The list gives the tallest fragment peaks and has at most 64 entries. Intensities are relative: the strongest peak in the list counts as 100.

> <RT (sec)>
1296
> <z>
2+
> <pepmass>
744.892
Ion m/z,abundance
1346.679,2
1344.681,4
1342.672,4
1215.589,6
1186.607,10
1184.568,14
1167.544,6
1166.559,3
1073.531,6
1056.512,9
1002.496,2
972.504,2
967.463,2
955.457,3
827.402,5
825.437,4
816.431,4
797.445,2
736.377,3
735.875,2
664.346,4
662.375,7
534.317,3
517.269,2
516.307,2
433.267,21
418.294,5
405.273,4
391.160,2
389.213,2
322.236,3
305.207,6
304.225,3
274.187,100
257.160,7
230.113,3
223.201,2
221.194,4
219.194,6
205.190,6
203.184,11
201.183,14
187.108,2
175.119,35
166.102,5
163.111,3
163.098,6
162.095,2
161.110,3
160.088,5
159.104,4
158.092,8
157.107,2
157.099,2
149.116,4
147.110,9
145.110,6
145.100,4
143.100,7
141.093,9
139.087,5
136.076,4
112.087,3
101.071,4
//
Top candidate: [iTRAQ8plex]-QTQYFQDVR, 99%
PTMs: an iTRAQ 8-plex tag on the N-terminus
Calculated monoisotopic mass: 1487.7675 Da
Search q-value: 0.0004
Precursor neutral mass: 1487.769 Da
Order not fixed by the main ion series: none
Fragment assignments:
274.187: y2
175.119: y1
433.267: b1
1056.512: y8
158.092: y1-NH3
257.160: y2-NH3
662.375: b3
1215.589: b7
827.402: y6
825.437: b4
405.273: a1
664.346: y5
101.071: imm(Q)
136.076: imm(Y)
955.457: y7
534.317: b2
112.087: imm(R-NH3)
230.113: int. TQ
736.377: precursor-NH3++
516.307: b2-H2O
389.213: y3
391.160: int. FQD
797.445: a4
517.269: y4
972.504: b5
157.107: y1-H2O
735.875: precursor-H2O++

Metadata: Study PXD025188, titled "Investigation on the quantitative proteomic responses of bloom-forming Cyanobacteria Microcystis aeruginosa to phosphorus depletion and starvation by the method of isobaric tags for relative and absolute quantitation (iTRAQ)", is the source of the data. The material is from Microcystis aeruginosa. Conditions of this sample: strain: FACHB-905; material: cells; medium: BG-11 with varied phosphorus; time: 7 days; mixed conditions: phosphorus 5.4 mg/L (2 replicates), 0.054 mg/L (3 replicates), 0 mg/L (3 replicates); fraction: SCX fraction 5. Cleaved with trypsin. Acquisition details: instrument Q Exactive HF, fragmentation HCD.